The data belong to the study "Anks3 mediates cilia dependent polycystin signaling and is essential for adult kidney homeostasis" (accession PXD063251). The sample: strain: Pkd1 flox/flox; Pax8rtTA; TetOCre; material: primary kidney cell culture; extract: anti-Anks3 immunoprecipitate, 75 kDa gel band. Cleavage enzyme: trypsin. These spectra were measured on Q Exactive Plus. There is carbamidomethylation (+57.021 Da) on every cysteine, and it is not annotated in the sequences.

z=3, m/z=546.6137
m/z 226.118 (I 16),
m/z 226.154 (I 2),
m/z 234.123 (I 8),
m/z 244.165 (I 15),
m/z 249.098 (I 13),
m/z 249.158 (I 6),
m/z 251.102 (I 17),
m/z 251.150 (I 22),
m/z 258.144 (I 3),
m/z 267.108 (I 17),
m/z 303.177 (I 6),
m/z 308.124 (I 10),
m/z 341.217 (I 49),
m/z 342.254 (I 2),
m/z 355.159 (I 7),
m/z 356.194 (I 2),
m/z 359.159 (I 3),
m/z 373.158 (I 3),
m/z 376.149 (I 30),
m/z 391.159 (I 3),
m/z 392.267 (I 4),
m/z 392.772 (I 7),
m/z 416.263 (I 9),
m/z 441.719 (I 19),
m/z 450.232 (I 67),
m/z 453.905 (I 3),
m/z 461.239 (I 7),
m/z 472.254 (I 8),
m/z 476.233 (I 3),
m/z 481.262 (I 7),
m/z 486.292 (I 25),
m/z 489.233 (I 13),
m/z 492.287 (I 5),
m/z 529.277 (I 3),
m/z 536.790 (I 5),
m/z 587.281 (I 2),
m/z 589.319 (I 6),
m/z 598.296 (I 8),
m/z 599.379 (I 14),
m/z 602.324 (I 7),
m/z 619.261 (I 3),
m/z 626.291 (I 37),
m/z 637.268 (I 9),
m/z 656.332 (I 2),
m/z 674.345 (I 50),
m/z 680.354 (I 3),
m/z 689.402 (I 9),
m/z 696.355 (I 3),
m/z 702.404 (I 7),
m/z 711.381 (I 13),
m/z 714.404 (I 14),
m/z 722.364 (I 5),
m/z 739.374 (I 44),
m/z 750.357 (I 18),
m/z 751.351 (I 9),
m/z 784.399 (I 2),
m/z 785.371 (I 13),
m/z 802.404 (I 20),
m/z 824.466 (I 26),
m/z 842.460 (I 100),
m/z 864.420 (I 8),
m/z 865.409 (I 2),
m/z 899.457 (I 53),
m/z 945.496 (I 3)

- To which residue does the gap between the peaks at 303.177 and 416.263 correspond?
  The observed gap, 113.086, agrees with the residue mass of leucine or isoleucine (L/I), 113.084.

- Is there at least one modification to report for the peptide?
  No reportable modification.

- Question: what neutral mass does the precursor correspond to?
  (m/z − 1.00728) × 3 = 1636.819 Da.

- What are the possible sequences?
  LHPDYIPQEELQR [99%]

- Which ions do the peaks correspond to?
  m/z 251.15: b2
m/z 303.18: y2
m/z 355.16: internal PQE
m/z 376.15: internal PDY
m/z 416.26: y3
m/z 441.72: y7-NH3++
m/z 450.23: y7++
m/z 489.23: internal PDYI
m/z 598.30: a5
m/z 626.29: b5
m/z 656.33: y5-H2O
m/z 674.35: y5
m/z 711.38: a6
m/z 739.37: b6
m/z 784.40: y6-H2O
m/z 785.37: y6-NH3
m/z 802.40: y6
m/z 899.46: y7
Apparently also in the isolation window: SYGADLPLEK, 2+, precursor 546.78. Ions: b2 251.10, b3 308.12, y4 486.29, y5 599.38, y6 714.40, y8 842.46